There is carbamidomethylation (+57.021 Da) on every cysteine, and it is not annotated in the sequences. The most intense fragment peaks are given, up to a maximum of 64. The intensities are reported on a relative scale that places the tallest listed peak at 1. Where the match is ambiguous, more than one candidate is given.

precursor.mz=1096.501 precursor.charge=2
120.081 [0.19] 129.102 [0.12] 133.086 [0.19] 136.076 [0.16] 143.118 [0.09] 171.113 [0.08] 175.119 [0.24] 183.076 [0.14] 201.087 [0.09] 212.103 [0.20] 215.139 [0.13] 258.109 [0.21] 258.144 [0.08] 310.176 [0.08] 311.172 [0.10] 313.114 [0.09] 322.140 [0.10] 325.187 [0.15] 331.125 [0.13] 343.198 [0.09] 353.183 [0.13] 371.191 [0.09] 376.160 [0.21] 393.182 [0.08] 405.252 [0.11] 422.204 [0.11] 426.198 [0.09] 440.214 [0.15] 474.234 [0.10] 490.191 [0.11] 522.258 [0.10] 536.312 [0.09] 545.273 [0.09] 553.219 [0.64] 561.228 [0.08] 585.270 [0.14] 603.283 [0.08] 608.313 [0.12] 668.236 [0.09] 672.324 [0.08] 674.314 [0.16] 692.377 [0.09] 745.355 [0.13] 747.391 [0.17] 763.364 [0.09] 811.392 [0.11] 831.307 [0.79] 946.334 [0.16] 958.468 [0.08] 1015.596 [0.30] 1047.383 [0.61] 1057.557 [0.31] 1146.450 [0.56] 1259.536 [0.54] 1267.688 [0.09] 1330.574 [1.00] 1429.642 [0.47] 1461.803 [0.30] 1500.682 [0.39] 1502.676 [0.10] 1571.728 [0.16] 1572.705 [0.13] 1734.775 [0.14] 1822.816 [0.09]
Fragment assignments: 175.119 y(1) +R; 553.219 y(3) +CW(+31.99); 831.307 y(5) +YD; 946.334 y(6) +D; 1047.383 y(7) +T; 1146.450 y(8) +V; 1259.536 y(9) +L; 1330.574 y(10) +A; 1429.642 y(11) +V; 1500.682 y(12) +A; 1571.728 y(13) +A; 1734.775 y(14) +Y; 201.087 b(2) +EA; 258.109 b(3) +G; 371.191 b(4) +L; 763.364 b(8); 376.160 y(2)-NH3; 183.076 b(2)-H2O; 353.183 b(4)-H2O; 440.214 b(5)-H2O; 603.283 b(6)-H2O; 674.314 b(7)-H2O; 745.355 b(8)-H2O; 343.198 a(4); 143.118 internal GL-CO; 171.113 internal GL; 258.144 internal GLS; 322.140 internal SYA; 136.076 immonium Y
Best candidate: EAGLSYAAVALVTDYDCW(+31.99)R
P(correct): 90%
Mods: dioxidation on W18
Matched intensity: 63%
Observed mass: 2190.987 Da

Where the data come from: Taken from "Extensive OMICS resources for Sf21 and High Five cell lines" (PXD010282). The study's record names Spodoptera frugiperda and Trichoplusia ni. Sample details: strain: Sf21; material: cells; extract: tryptic peptides, high pH reversed-phase prefractionated; method: MaxQuant Andromeda peak list, HCD FTMS. The proteins had been digested by trypsin. These are deconvoluted peaks, so an ion of higher charge, the precursor included, can appear at its 1+ m/z.